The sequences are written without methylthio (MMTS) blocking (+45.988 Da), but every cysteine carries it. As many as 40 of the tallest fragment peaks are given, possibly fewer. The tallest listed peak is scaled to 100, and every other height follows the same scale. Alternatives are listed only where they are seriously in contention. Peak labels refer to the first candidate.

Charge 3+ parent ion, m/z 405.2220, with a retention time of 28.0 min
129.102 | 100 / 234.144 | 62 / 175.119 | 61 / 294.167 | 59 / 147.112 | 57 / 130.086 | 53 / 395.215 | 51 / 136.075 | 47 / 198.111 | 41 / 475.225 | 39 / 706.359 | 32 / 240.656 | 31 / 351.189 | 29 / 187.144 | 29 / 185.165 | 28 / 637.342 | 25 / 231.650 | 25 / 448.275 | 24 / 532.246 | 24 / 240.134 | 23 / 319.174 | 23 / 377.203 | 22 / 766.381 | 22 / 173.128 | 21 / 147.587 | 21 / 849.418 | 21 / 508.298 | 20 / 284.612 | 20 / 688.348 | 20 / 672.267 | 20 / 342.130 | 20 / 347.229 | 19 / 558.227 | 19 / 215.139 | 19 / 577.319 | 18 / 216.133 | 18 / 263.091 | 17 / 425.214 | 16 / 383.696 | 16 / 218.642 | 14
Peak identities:
mz,ion
147.112,y1
234.144,y2
347.229,y3
448.275,y4
577.319,y5
706.359,y6
294.167,b2
147.587,b2++
395.215,b3
198.111,b3++
508.298,b4
637.342,b5
319.174,b5++
766.381,b6
383.696,b6++
129.102,y1-H2O
130.086,y1-NH3
216.133,y2-H2O
688.348,y6-H2O
377.203,b3-H2O
849.418,b7-H2O
425.214,b7-H2O++
187.144,int(TL-CO)
215.139,int(TL)
Potential peptides:
#1 RHTLEETLSK | confident
Modified residues: none | Calculated mass: 1212.6463 Da | Explained intensity: 64% | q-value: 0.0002 | Protein: Uncharacterized protein (AXG93_163s1270, A0A176VCA7) | Organism: Marchantia polymorpha | Precursor neutral mass: 1212.644 Da | Peptide ends: one end was not made by the enzyme

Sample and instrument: The sample was prepared from Marchantia polymorpha. The proteins had been digested by trypsin. Mass spectrometer Orbitrap Exploris 480, fragmentation HCD.